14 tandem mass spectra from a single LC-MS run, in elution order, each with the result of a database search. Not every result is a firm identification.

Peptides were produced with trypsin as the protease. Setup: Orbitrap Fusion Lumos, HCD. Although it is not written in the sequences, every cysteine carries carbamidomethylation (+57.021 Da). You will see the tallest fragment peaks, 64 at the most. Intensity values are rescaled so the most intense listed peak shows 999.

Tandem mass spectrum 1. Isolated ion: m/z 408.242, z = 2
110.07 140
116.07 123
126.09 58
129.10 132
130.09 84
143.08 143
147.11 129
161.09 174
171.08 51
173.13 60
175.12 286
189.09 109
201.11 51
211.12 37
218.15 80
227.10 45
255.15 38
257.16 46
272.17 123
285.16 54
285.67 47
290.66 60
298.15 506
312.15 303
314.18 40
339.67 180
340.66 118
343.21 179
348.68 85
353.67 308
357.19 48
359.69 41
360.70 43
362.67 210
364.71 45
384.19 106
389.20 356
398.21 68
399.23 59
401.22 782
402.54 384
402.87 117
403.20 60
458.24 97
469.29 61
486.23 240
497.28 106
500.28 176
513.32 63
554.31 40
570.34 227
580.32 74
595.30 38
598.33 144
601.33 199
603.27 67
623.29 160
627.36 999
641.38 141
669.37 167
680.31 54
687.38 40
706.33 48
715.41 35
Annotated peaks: y1-18 at 129.10, y1-17 at 130.09, y1 at 147.11, y2 at 218.15, b6-18^2 at 290.66, b4 at 398.21, a6 at 570.34, b6-18 at 580.32, b6 at 598.33, a7 at 641.38, b7 at 669.37
Match: RGPSVTAK
Match probability: 90%
Modified residues: none

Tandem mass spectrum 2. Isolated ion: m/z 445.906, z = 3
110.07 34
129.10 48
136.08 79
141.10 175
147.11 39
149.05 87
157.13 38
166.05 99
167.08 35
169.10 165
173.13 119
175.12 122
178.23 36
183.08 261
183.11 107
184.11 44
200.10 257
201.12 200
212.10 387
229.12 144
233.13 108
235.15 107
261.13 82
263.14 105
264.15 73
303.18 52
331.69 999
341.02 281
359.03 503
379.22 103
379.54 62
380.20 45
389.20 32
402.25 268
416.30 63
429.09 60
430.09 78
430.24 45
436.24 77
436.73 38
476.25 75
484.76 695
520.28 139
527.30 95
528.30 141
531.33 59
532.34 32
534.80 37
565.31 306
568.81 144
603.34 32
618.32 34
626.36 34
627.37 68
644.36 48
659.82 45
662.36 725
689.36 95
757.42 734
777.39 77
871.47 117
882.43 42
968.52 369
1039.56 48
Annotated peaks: immonium H at 110.07, y1-18 at 129.10, y1 at 147.11, a2 at 201.12, b2 at 229.12, b4^2 at 233.13, y3 at 416.30, y7^2 at 436.24, y4 at 531.33, y7 at 871.47
Match: DLHVPNEDRIK
Match probability: 65%
Alternatives: DLHVNPEDRIK - 25%

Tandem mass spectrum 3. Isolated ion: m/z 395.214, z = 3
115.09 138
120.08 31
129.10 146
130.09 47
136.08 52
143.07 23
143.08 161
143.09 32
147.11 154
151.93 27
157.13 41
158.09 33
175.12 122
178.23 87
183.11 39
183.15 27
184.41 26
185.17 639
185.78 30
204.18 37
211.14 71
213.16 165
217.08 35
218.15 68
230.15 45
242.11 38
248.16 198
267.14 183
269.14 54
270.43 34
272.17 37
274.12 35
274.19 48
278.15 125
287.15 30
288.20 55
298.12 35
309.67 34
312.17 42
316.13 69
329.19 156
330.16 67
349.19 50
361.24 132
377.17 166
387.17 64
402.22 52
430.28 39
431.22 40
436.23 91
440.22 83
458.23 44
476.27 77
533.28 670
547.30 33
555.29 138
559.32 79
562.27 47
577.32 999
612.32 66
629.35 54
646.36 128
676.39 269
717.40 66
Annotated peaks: y1-17 at 158.09, y1 at 175.12, y5-18^2 at 269.14, y2 at 272.17, y5^2 at 278.15, y3-17 at 312.17, y3 at 329.19, b3 at 402.22, y4-18 at 440.22, y4 at 458.23, y5 at 555.29, b5-17 at 612.32, b5 at 629.35
Match: KICLNPEGPR
Match probability: 90%
Modified residues: only the fixed ones

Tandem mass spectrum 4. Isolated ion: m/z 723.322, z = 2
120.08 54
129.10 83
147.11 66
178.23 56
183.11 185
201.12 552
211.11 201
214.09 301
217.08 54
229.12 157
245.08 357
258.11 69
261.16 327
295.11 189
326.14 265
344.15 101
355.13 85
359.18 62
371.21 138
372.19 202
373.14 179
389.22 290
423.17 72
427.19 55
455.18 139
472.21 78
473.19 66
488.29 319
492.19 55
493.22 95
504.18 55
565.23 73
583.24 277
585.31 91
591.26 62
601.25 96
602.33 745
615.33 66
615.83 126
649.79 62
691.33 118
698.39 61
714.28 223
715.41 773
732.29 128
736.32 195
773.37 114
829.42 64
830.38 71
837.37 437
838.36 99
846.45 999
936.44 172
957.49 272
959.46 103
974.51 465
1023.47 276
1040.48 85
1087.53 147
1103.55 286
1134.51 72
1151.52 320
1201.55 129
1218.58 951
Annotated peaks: immonium F at 120.08, b2 at 295.11, b3-64 at 359.18, b3 at 423.17, b4-18 at 492.19, y4 at 493.22, b5-18 at 591.26, y11^2 at 649.79, prec-64^2 at 691.33, y6 at 736.32, y7-64 at 773.37, y7 at 837.37, y8 at 936.44, y9 at 1023.47, y10-64 at 1087.53, y10-17 at 1134.51, y10 at 1151.52
Match: FM(ox)QSVTGWNM(ox)GR
Match probability: 99%
Modified residues: oxidation on M2 and oxidation on M10
Likely also present: EVDEQMLNVQNK (2+), giving y1 at 147.11, b2 at 229.12, y2 at 261.16, b3 at 344.15, y3 at 389.22, b4 at 473.19, y4 at 488.29, b5 at 601.25, y5 at 602.33, y6 at 715.41, b6 at 732.29, y7 at 846.45, y8 at 974.51, y9 at 1103.55, y10 at 1218.58

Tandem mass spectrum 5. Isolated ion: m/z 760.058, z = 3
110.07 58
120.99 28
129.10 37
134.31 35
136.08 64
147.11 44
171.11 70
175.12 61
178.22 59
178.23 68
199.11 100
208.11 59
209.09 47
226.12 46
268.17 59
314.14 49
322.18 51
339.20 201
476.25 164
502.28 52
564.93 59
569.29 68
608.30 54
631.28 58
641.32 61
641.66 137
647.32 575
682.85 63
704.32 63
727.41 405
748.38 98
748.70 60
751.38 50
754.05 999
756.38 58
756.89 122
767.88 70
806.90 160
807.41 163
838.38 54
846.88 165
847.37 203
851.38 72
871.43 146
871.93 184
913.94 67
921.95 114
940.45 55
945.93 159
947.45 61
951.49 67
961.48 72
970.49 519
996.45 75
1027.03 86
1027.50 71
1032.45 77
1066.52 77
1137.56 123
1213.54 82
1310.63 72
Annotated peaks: immonium H at 110.07, VA internal at 171.11, y1 at 175.12, PT internal at 199.11, b2-18 at 208.11, b2-17 at 209.09, b2 at 226.12, b3-17 at 322.18, b3 at 339.20, y8^2 at 476.25, y10^2 at 569.29, y17^3 at 647.32, y12^2 at 682.85, PTETFQ internal at 704.32, y6 at 727.41, prec-18^3 at 754.05, y13^2 at 756.38, b14-17^2 at 767.88, y14^2 at 806.90, y15^2 at 871.43, y15^2+i at 871.93, y16^2 at 921.95, y8 at 951.49, y17-18^2 at 961.48, y17^2 at 970.49, y18^2 at 1027.03, y9 at 1066.52, y10 at 1137.56, b12-17 at 1310.63
Match: QPIPTETFQVADSHPEVVQR
Match probability: 99%
Modified residues: none

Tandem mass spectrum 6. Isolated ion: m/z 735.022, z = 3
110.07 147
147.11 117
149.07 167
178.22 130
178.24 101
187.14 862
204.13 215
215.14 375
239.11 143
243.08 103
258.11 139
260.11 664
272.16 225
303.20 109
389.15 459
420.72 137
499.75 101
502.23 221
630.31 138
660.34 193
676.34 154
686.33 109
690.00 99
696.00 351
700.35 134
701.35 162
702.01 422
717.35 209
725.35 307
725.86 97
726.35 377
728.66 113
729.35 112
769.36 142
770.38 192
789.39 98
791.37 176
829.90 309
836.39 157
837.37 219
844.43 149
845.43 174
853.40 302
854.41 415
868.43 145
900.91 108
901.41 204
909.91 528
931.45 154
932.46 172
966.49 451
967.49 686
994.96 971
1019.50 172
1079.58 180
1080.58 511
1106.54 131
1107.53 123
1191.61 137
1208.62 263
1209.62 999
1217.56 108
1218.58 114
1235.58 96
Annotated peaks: immonium H at 110.07, y1 at 147.11, a2 at 187.14, b2 at 215.14, b3 at 272.16, y6 at 676.34, y11^2 at 686.33, prec-17^3 at 729.35, y7 at 791.37, y14^2 at 829.90, y15^2 at 909.91, y17^2 at 994.96
Match: TLGLCGMVWEHKDGTAYHK
Match probability: 90%
Modified residues: only the fixed ones

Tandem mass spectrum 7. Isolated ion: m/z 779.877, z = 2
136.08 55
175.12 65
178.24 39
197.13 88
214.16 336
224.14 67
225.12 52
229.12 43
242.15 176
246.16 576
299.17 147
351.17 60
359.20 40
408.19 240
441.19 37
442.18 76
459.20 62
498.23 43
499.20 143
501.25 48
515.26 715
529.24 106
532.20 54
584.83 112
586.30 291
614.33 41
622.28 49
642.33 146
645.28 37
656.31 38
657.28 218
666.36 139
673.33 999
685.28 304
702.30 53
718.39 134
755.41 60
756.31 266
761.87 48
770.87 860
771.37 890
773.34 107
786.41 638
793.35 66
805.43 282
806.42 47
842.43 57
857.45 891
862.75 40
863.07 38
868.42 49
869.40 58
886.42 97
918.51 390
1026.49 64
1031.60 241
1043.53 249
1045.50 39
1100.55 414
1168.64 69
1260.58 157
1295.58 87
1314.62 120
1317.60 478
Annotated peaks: y1 at 175.12, a2 at 214.16, b2-18 at 224.14, b2-17 at 225.12, b2 at 242.15, y2 at 246.16, b3 at 299.17, b4-18 at 441.19, b4-17 at 442.18, b4 at 459.20, y5-17 at 498.23, b5-17 at 499.20, y5 at 515.26, y6 at 586.30, y12-17^2 at 622.28, y7-17 at 656.31, y7 at 673.33, b6-17 at 685.28, b6 at 702.30, b7-17 at 756.31, prec-18^2 at 770.87, prec-18^2+i at 771.37, b7 at 773.34, y8 at 786.41, y9 at 857.45, b8-18 at 868.42, b8-17 at 869.40, b8 at 886.42, b10-18 at 1026.49, y10 at 1043.53, y11 at 1100.55, y12 at 1260.58, b13-18 at 1295.58, y13 at 1317.60
Match: QLGCGWAISAPGDAR
Match probability: 99%
Modified residues: only the fixed ones
Likely also present: VEYHLLSPYVSPR (2+), giving b2 at 229.12, y3 at 359.20, b4 at 529.24, b5 at 642.33, y6 at 718.39, b6 at 755.41, y7 at 805.43, y8 at 918.51, y9 at 1031.60

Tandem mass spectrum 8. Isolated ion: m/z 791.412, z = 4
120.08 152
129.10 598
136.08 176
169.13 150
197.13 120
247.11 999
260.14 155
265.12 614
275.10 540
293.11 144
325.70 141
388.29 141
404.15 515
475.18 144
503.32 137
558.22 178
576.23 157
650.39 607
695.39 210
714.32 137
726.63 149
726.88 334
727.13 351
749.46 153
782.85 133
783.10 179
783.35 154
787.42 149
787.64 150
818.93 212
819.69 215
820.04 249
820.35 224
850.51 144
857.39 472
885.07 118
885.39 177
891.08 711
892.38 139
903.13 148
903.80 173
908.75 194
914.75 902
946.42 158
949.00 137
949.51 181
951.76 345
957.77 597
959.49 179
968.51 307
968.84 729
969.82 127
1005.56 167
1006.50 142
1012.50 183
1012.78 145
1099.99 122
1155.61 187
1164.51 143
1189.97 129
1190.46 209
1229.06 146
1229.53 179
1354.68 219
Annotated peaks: immonium F at 120.08, y1-18 at 129.10, immonium Y at 136.08, b2 at 260.14, y6 at 695.39, y25^4 at 726.63, y25^4+i at 726.88, y25^4+2i at 727.13, y14^2 at 818.93, y23^3 at 903.13, y16^2 at 949.00, y16^2+i at 949.51, y8 at 959.49, y25^3 at 968.51, y25^3+i at 968.84, y17^2 at 1005.56, y10 at 1155.61
Match: KMPVTYDNGFLFIHTDKPVYTPHQSVK
Match probability: 90%
Modified residues: none

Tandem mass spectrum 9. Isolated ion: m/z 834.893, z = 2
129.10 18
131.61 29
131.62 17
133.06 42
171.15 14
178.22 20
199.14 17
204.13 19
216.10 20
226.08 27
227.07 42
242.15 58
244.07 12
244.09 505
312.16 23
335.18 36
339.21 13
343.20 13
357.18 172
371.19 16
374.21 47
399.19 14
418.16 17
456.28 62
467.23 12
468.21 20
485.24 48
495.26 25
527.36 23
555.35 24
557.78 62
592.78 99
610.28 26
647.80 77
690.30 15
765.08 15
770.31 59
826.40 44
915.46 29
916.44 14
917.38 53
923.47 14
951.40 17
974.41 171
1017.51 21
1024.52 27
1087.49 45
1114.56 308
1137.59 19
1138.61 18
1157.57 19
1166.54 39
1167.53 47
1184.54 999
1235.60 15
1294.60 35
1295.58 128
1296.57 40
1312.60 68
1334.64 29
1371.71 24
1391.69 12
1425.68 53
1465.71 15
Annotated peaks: y1-18 at 129.10, a2 at 216.10, b2-18 at 226.08, b2-17 at 227.07, QI internal at 242.15, b2 at 244.09, b3 at 357.18, b4-18 at 467.23, b4-17 at 468.21, b4 at 485.24, y4 at 495.26, y10^2 at 592.78, y5 at 610.28, y11-18^2 at 647.80, y6 at 770.31, y7 at 917.38, y8 at 974.41, y9 at 1087.49, y10-18 at 1166.54, y10-17 at 1167.53, y10 at 1184.54, y11-18 at 1294.60, y11-17 at 1295.58, y11 at 1312.60, y12 at 1425.68
Match: DQIQPLGFCDFNSK
Match probability: 99%
Modified residues: only the fixed ones

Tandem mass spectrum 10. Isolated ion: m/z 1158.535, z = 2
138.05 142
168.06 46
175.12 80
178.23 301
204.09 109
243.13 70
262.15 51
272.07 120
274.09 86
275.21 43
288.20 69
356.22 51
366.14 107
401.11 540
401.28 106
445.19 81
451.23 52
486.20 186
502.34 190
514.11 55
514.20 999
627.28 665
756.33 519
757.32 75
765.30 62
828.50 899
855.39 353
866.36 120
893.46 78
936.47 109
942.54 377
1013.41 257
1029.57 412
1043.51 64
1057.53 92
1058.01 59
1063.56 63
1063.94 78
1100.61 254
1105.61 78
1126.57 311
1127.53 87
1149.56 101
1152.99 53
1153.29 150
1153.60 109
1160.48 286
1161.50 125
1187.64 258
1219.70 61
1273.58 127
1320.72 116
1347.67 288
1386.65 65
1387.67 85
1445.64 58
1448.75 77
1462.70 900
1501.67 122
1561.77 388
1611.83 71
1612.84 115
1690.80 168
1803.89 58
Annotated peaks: y1 at 175.12, y2 at 262.15, y7 at 765.30, y8 at 866.36, y9 at 1013.41, b10 at 1043.51, y10 at 1160.48, y11 at 1273.58, y12 at 1386.65, y13 at 1501.67
Match: IDAQSNSVDLLFFTDESGDSR
Match probability: 90%
Modified residues: none

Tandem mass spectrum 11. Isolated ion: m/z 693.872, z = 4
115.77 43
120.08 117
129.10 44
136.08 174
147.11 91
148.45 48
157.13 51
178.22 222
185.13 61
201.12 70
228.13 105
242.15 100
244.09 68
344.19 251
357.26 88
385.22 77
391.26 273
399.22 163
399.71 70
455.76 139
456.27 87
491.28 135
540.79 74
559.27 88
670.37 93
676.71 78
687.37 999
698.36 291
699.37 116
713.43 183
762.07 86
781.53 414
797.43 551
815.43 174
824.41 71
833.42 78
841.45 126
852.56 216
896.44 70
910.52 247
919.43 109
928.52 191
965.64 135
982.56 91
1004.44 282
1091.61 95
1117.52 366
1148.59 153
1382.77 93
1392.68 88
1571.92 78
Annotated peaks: y1-18 at 129.10, immonium Y at 136.08, y1 at 147.11, IA-28 internal at 157.13, IA internal at 185.13, SL internal at 201.12, LN internal at 228.13, LQ internal at 242.15, NE internal at 244.09, y7^2 at 344.19, b7^2 at 399.22, b8^2 at 455.76, b9^2 at 491.28, a6 at 670.37, y7 at 687.37, b6 at 698.36, b7 at 797.43, y8 at 815.43, b16^2 at 841.45, b8 at 910.52, y9 at 928.52, y11 at 1148.59
Match: NRQEGLVIASSLLNEGYLQPAGDLSK
Match probability: 90%
Modified residues: none

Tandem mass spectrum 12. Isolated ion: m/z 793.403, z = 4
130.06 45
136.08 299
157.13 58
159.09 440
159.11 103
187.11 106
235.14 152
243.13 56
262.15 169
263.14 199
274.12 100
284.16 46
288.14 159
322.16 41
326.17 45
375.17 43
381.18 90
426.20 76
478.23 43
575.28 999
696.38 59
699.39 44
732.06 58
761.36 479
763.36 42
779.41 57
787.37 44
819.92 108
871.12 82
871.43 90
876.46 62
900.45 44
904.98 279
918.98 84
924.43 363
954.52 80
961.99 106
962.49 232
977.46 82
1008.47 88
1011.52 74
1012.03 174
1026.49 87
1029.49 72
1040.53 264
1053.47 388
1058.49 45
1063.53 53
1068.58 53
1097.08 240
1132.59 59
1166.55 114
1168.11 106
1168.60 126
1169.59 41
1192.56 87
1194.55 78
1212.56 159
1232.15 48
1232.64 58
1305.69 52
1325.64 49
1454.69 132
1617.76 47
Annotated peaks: immonium W at 159.09, b2 at 274.12, b3 at 375.17, y6 at 696.38, y17^2 at 961.99, y17^2+i at 962.49, y18^2 at 1011.52, y18^2+i at 1012.03, y20^2 at 1132.59, y21^2 at 1168.11, y22^2 at 1232.15, y23^2 at 1305.69
Match: ICTWFQAELVSVHSQAELDFLGHNLQK
Match probability: 90%
Modified residues: only the fixed ones
Likely also present: YVYPLDSSTWIEYWPTDSR (3+), giving y2 at 262.15, b2 at 263.14, b3 at 426.20, y4 at 478.23, y5 at 575.28, y6 at 761.36, y7 at 924.43, b9 at 1026.49, y8 at 1053.47, y9 at 1166.55, b10 at 1212.56, b12 at 1454.69, b13 at 1617.76

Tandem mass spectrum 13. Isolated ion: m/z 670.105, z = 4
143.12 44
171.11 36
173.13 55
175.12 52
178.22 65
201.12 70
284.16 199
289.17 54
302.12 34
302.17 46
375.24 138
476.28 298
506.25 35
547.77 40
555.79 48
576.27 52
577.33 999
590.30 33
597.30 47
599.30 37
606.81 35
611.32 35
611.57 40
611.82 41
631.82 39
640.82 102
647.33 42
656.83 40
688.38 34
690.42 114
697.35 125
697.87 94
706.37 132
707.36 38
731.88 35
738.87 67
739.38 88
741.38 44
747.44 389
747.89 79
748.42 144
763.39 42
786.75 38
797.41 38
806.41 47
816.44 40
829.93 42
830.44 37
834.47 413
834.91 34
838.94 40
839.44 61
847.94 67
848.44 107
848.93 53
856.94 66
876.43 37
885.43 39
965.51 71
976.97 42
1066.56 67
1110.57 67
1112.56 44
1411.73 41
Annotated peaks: GI-28 internal at 143.12, GI internal at 171.11, a2 at 173.13, y1 at 175.12, b2 at 201.12, b3-18 at 284.16, y5^2 at 289.17, b3 at 302.17, y3 at 375.24, y4 at 476.28, y5 at 577.33, b12^2 at 656.83, y6 at 690.42, b13-18^2 at 697.35, b13^2 at 706.37, y7 at 747.44, y8 at 834.47, b16-18^2 at 847.94, b16-17^2 at 848.44, b16^2 at 856.94, y9 at 965.51, y10 at 1066.56, b13 at 1411.73
Match: LSTPTYGDLNHLVSLTMSGITTSLR
Match probability: 99%
Modified residues: none

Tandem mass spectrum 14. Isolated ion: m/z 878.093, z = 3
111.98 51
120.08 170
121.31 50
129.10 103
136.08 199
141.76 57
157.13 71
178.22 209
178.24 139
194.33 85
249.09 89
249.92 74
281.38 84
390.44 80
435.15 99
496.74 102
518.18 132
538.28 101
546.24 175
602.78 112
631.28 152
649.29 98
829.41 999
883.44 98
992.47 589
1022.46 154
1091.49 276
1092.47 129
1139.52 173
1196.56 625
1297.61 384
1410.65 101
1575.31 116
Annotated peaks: immonium F at 120.08, y1-18 at 129.10, immonium Y at 136.08, TM(ox) internal at 249.09, b4 at 435.15, y8^2 at 496.74, b6-18 at 631.28, b6 at 649.29, y7 at 829.41, y8 at 992.47, b9 at 1022.46, b10-18 at 1091.49, y10 at 1196.56, y11 at 1297.61
Match: DATM(ox)TIMEISLLTGFYPNQDDLK
Match probability: 90%
Modified residues: oxidation on M4